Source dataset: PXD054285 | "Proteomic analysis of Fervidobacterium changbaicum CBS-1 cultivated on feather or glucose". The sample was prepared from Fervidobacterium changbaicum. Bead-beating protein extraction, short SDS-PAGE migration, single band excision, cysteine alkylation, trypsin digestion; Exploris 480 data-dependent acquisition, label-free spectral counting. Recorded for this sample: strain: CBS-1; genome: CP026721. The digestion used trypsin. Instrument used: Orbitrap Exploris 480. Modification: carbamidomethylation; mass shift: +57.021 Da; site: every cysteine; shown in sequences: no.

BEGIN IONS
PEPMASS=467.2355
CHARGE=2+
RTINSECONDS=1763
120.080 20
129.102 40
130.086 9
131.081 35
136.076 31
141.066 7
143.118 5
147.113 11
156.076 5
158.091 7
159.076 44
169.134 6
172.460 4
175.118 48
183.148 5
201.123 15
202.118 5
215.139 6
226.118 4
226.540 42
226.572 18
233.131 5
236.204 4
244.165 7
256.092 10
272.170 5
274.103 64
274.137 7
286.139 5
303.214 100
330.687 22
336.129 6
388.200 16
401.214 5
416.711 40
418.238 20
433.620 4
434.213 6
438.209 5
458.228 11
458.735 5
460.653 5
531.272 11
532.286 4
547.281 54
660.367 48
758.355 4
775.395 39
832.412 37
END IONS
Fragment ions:
* 175.118 = y1
* 303.214 = y2
* 418.238 = y3
* 547.281 = y4
* 660.367 = y5
* 330.687 = y5++
* 775.395 = y6
* 388.200 = y6++
* 832.412 = y7
* 416.711 = y7++
* 159.076 = b2
* 274.103 = b3
* 158.091 = y1-NH3
* 401.214 = y3-NH3
* 141.066 = b2-H2O
* 256.092 = b3-H2O
* 131.081 = a2
* 458.228 = precursor-H2O++
* 286.139 = int GDL
What it could be:
1. TGDLEDKR | 99%
PTMs: none; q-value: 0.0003; Protein: Peptide ABC transporter ATP-binding protein (CBS1_10015, A0ABX5QU85); Species: Fervidobacterium changbaicum; Observed mass: 932.456 Da